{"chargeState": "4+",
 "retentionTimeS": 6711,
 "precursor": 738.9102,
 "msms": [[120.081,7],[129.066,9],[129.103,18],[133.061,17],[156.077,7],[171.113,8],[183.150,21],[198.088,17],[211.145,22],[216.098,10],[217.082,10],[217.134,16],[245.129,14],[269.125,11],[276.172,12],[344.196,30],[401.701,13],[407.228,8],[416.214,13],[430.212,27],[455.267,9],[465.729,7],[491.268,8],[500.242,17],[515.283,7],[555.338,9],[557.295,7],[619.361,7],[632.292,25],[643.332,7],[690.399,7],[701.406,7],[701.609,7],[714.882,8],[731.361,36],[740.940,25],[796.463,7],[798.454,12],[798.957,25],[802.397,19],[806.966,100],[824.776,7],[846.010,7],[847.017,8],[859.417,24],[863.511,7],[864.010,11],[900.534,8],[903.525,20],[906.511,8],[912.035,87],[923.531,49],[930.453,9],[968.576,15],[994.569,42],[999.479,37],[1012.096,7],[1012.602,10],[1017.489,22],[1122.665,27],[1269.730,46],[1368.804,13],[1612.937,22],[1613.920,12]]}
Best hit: SEKSEAVAGASLPLPFVFKAPIRPDLVN
Reliability: high
Error: -0.1 ppm; Bonds covered: 17 of 27; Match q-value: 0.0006; Protein match: 60S ribosomal protein L4 (LOC113508986, A0A7E5X5U8); Taxon: Trichoplusia ni; Peptide ends: one end was not made by the enzyme; Order not shown by the fragments: S1-E2, K3-A6, P15-F16, P21-R23, P24-V27
Fragment assignments:
immonium F: 120.081
internal-AG: 129.066
y1: 133.061
internal-AV: 171.113
internal-LP-CO: 183.150
internal-GAS-H2O: 198.088
internal-LP: 211.145
internal-GAS: 216.098
b2: 217.082
internal-PF-CO: 217.134
internal-PF: 245.129
internal-FK: 276.172
internal-PFV: 344.196
b8++: 401.701
internal-KSEA: 416.214
b9++: 430.212
internal-PLPF: 455.267
b10++: 465.729
internal-PFVF: 491.268
b11-H2O++: 500.242
y5: 557.295
internal-PFVFK: 619.361
b6: 632.292
internal-PFVFKA: 690.399
internal-PLPFVF: 701.406
b7: 731.361
y14-NH3++: 798.454
b8: 802.397
y14++: 806.966
b9: 859.417
y15++: 863.511
y15++ isotope: 864.010
y16-NH3++: 903.525
y8-NH3: 906.511
y16++: 912.035
y8: 923.531
b10: 930.453
y17++: 968.576
y9: 994.569
b11-H2O: 999.479
y18++: 1012.096
y18++ isotope: 1012.602
b11: 1017.489
y10: 1122.665
y11: 1269.730
y12: 1368.804
y14: 1612.937

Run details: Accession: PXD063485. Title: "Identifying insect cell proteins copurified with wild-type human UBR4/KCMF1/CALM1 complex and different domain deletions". Sampled organism(s): Trichoplusia ni. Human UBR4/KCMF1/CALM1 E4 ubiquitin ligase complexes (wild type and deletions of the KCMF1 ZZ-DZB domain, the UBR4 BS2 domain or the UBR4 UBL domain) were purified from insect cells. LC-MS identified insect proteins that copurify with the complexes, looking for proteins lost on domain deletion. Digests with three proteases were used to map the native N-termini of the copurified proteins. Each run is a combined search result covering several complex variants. Digest: Asp-N. Instrument used: Orbitrap Exploris 480. Fragmentation used: HCD.